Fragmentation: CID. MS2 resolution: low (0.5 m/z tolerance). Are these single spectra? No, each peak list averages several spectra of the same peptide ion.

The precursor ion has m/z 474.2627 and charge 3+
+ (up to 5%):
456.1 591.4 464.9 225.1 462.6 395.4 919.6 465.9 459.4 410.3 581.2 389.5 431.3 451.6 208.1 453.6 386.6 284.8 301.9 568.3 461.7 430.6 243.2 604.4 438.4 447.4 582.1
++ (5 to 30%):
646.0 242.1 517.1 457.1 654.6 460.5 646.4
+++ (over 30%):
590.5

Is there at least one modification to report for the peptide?
No, nothing to report.

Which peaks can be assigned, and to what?
919.6 y(8), 460.5 y(8) 2+, 517.1 y(9) 2+ +L, 590.5 y(10) 2+ +F, 654.6 y(11) 2+ +Q, 242.1 b(2) +IQ, 646.0 y(11)-NH3 2+, 225.1 b(2)-NH3

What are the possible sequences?
IQFLFGFHVQGK
Match confidence: 0.99

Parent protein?
Uncharacterized derlin-like protein C365.08c (SPBC365.08c, Q9Y7Y0), residues 144 to 155.